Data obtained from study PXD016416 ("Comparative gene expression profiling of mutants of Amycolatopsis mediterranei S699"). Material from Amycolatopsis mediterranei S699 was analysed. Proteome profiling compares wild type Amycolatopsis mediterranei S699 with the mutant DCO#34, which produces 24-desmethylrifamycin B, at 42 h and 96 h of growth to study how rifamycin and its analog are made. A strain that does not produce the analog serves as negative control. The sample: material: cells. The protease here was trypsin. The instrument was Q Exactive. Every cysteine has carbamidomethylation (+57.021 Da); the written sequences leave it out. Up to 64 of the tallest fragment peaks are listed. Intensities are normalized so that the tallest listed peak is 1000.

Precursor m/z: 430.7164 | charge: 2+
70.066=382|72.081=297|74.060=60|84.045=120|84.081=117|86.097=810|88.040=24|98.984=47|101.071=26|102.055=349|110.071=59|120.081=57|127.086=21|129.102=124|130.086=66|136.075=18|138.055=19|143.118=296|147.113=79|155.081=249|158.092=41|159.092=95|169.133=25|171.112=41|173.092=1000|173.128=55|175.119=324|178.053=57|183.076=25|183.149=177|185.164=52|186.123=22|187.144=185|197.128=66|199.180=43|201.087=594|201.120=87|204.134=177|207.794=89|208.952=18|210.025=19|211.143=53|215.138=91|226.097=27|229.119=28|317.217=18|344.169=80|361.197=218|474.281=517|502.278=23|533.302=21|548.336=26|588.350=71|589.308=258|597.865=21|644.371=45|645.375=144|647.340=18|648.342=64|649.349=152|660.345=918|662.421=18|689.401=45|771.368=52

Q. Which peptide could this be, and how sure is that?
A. AEADLWR (0.99)

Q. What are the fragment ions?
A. 84.045 is imm. E-H2O, 86.097 is imm. L/I, 88.040 is imm. D, 102.055 is imm. E, 158.092 is y1-NH3, 159.092 is imm. W, 173.092 is a2, 175.119 is y1, 183.076 is b2-H2O, 201.087 is b2, 229.119 is DL internal, 344.169 is y2-NH3, 361.197 is y2, 474.281 is y3, 589.308 is y4, 660.345 is y5

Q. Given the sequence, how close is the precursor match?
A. The expected m/z is 430.7167, making the error -0.7 ppm.

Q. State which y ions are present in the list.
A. y1, y2, y3, y4 and y5.

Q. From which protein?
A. Uncharacterized protein (RAM_00120, A0A9R0U4C7), residues 26 to 32.

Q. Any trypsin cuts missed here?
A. No missed cleavages.